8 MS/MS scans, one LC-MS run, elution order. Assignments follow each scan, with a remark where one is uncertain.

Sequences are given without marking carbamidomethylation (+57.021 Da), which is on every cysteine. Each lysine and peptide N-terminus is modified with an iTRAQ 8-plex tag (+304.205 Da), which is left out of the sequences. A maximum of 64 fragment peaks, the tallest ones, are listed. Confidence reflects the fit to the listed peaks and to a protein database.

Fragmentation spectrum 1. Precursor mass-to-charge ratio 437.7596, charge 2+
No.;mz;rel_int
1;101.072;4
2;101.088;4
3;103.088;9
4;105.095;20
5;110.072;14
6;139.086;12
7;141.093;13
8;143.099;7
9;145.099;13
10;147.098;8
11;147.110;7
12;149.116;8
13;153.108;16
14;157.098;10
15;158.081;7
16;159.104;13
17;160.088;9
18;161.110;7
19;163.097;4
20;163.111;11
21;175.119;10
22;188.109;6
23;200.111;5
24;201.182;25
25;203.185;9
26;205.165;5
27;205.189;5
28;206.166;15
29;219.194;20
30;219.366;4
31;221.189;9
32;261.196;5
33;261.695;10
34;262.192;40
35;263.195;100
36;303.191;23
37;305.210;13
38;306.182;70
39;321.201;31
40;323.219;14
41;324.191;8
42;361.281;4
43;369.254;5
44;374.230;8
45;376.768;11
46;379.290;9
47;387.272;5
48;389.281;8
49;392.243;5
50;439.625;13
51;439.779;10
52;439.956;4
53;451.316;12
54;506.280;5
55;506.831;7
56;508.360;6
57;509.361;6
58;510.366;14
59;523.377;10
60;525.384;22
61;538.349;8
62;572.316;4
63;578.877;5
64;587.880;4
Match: not identified

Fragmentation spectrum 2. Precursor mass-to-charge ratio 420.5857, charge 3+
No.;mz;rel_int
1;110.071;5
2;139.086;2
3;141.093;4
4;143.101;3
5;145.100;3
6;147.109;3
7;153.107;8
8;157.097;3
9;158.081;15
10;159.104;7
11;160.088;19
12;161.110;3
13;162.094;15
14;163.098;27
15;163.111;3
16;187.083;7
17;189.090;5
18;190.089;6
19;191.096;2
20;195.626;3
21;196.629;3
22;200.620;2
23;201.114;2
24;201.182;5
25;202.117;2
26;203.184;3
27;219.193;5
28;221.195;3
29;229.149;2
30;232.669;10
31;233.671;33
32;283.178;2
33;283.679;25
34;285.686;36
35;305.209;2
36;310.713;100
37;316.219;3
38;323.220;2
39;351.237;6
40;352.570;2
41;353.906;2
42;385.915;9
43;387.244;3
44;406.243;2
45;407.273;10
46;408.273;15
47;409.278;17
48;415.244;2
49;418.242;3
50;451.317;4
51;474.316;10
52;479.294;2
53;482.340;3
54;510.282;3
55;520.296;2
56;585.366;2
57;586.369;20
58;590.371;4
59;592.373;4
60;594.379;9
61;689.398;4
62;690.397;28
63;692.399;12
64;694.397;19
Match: unidentified

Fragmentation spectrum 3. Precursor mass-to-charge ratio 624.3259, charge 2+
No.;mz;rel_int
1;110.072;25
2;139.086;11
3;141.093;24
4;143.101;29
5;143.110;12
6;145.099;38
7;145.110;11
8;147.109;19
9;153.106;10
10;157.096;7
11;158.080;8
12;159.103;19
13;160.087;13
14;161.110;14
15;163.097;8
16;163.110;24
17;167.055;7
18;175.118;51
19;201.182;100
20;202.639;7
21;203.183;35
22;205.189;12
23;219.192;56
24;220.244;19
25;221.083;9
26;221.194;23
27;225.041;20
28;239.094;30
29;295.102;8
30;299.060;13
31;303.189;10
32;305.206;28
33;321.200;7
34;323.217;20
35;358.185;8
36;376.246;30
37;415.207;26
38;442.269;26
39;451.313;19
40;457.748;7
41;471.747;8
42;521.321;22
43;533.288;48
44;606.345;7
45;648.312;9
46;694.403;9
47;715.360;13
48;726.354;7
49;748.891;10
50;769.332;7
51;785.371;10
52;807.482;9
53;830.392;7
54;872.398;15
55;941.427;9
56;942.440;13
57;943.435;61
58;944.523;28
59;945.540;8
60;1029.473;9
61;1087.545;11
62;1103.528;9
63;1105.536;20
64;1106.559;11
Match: ASHDNIMR, high, 95%
Precursor mass error: -1.8 ppm | Species: Penaeus vannamei
Identified fragments: 110.072 Imm-H, 175.118 y1, 358.185 b4^2, 376.246 b1, 415.207 b5^2, 471.747 b6^2, 533.288 y4, 648.312 y5, 715.360 b4, 785.371 y6, 872.398 y7

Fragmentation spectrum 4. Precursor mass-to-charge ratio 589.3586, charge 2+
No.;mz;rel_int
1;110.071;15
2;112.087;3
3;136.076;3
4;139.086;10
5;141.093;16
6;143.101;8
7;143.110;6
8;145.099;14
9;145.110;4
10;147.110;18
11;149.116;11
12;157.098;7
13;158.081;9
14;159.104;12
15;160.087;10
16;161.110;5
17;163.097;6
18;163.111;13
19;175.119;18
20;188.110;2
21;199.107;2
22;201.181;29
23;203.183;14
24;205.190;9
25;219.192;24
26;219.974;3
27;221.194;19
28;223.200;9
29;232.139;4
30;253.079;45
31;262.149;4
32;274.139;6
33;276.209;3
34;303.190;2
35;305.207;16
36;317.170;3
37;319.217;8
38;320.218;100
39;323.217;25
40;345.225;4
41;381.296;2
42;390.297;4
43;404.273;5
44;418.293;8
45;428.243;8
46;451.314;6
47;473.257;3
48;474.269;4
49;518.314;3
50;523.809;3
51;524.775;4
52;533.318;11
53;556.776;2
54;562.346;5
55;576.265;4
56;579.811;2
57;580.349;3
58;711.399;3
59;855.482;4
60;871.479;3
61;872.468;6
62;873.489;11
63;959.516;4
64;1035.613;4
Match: unassigned

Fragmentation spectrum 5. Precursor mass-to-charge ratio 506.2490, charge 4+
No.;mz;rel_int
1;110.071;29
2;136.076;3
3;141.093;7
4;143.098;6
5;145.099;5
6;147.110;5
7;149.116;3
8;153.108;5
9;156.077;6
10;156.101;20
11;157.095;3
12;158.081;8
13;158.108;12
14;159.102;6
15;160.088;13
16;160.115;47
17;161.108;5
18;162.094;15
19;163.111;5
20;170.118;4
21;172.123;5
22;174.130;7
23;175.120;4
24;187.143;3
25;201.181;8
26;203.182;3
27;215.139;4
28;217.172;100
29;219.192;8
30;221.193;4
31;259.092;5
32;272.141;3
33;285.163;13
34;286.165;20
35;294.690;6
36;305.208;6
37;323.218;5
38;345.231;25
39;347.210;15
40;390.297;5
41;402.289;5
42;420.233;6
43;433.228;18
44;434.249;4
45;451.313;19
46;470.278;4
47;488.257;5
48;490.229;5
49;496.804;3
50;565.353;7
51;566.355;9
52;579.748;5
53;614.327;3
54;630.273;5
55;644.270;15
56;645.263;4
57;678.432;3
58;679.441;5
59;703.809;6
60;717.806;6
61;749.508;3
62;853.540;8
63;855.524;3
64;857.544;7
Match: DCCFRDEFHK, moderate, 65%
Identified fragments: 110.071 Imm-H, 294.690 y2^2, 305.208 whole tag, 420.233 b1, 451.313 y1, 579.748 b6^2, 644.270 b7^2, 717.806 b8^2

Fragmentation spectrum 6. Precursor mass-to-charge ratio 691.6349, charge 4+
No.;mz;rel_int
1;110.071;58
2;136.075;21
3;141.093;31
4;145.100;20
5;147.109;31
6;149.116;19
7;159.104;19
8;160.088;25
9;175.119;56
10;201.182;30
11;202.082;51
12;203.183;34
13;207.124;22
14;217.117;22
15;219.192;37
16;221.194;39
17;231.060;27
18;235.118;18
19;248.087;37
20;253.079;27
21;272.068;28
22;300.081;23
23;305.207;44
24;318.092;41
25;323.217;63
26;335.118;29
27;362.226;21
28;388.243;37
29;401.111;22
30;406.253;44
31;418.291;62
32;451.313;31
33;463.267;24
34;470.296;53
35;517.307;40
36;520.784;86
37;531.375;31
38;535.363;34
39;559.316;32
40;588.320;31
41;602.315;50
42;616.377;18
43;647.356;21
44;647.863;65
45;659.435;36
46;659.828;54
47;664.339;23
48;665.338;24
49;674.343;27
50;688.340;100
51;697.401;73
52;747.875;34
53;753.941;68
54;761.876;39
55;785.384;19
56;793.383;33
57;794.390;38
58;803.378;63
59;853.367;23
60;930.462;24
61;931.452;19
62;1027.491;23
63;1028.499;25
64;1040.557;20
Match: MAKPEEVLVVENEQGEVVR, high, 90%
Precursor mass error: +0.3 ppm
Identified fragments: 175.119 y1, 470.296 b3^2, 559.316 y5, 647.863 b6^2, 697.401 b7^2, 753.941 b8^2, 930.462 y8

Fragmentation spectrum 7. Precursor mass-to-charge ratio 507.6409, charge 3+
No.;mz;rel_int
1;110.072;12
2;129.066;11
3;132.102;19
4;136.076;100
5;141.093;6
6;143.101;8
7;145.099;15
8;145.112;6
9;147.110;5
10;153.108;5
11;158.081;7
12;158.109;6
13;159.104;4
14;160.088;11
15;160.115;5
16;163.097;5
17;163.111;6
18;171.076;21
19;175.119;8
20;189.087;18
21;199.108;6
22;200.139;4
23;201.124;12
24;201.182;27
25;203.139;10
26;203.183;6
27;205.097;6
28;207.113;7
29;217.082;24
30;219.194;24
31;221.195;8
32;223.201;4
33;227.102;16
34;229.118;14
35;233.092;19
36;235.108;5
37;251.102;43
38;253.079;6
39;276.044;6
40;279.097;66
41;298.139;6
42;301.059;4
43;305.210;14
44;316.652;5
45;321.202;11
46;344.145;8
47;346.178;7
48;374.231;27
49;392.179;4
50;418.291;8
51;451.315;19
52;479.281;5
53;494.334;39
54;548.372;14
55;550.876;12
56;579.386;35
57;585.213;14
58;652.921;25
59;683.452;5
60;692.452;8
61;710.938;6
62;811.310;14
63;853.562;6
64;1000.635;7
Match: no confident match

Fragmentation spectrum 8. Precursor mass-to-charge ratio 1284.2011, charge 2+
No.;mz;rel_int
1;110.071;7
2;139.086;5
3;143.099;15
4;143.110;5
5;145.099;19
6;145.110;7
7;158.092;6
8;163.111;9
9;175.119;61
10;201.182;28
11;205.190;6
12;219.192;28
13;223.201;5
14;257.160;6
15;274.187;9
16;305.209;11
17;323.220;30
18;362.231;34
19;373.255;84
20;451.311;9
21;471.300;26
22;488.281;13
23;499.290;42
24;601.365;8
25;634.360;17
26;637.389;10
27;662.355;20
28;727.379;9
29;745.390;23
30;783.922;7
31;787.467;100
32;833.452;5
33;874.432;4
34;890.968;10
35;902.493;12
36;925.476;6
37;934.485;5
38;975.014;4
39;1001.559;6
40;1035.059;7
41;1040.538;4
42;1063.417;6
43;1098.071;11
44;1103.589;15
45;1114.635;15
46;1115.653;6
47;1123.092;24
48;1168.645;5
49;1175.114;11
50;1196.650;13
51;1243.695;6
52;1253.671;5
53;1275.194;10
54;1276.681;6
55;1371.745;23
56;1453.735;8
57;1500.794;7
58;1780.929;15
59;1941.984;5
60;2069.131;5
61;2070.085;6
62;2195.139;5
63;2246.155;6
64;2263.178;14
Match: no confident match

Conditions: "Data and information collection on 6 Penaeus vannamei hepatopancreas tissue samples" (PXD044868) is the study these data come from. The sample derives from Penaeus vannamei. The enzyme used for digestion was trypsin. The instrument in this experiment was Q Exactive HF.